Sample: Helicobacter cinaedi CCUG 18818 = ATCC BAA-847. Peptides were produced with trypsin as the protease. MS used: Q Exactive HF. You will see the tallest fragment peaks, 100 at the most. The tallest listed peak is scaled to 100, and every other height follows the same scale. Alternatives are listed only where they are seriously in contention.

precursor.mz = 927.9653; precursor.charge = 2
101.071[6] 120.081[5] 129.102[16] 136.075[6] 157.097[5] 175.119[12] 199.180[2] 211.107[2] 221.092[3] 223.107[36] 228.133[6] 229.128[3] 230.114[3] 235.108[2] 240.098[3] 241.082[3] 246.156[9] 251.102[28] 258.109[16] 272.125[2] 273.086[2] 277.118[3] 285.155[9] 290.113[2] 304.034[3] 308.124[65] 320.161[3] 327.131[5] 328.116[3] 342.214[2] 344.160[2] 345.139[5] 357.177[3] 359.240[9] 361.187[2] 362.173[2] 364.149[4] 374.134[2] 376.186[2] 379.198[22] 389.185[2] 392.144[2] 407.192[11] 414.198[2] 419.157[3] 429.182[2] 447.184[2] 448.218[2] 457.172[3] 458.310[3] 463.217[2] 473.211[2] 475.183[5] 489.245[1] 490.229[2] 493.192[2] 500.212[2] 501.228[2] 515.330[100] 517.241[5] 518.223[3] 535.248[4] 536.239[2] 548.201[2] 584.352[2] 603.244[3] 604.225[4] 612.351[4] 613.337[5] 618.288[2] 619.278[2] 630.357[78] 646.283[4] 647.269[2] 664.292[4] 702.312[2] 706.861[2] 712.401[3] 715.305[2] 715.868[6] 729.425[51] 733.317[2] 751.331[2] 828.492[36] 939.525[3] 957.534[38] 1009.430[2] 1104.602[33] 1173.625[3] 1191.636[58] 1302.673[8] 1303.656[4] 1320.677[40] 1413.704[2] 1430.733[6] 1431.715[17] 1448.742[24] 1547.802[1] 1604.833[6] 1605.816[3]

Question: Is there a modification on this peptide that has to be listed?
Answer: Yes, it is modified: deamidation on N12.

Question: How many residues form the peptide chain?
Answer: 17 residues.

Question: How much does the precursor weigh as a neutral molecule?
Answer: Neutral mass: 1853.916 Da; formula: (m/z − 1.00728) × 2.

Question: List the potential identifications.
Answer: SYGVQESFEVVN[Deamidated]GVLAR [secure]

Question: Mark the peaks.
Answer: [(101.071, "Q immonium"), (120.081, "F immonium"), (129.102, "int(GV-CO)"), (136.075, "Y immonium"), (157.097, "int(GV)"), (175.119, "y1"), (221.092, "int(YG)"), (223.107, "a2"), (228.133, "int(VQ)"), (229.128, "y2-NH3"), (230.114, "int(QE-CO)"), (235.108, "int(SF)"), (240.098, "int(QE-H2O)"), (246.156, "y2"), (251.102, "b2"), (258.109, "int(QE)"), (272.125, "int(VN[Deamidated]G)"), (277.118, "int(FE)"), (285.155, "int(GVQ)"), (290.113, "b3-H2O"), (308.124, "b3"), (320.161, "int(YGV)"), (327.131, "int(QES-H2O)"), (342.214, "y3-NH3"), (345.139, "int(QES)"), (357.177, "int(VQE)"), (359.240, "y3"), (364.149, "int(ESF)"), (376.186, "int(FEV)"), (379.198, "a4"), (389.185, "b4-H2O"), (407.192, "b4"), (414.198, "int(GVQE)"), (448.218, "int(YGVQ)"), (458.310, "y4"), (463.217, "int(SFEV)"), (493.192, "int(ESFE)"), (515.330, "y5"), (517.241, "b5-H2O"), (518.223, "b5-NH3"), (535.248, "b5"), (630.357, "y6"), (646.283, "b6-H2O"), (647.269, "b6-NH3"), (664.292, "b6"), (712.401, "y7-NH3"), (715.868, "y13-H2O^2"), (729.425, "y7"), (733.317, "b7-H2O"), (751.331, "b7"), (828.492, "y8"), (939.525, "y9-H2O"), (957.534, "y9"), (1009.430, "b9-H2O"), (1104.602, "y10"), (1173.625, "y11-H2O"), (1191.636, "y11"), (1302.673, "y12-H2O"), (1303.656, "y12-NH3"), (1320.677, "y12"), (1430.733, "y13-H2O"), (1431.715, "y13-NH3"), (1448.742, "y13"), (1547.802, "y14"), (1604.833, "y15")]

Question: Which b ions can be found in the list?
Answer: b2, b3, b4, b5, b6 and b7.

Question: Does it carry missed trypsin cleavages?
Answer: Zero missed sites.

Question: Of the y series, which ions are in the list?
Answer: y1, y2, y3, y4, y5, y6, y7, y8, y9, y10, y11, y12, y13, y14 and y15.

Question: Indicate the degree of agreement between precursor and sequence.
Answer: Theoretical m/z = 927.9652, thus error = +0.1 ppm.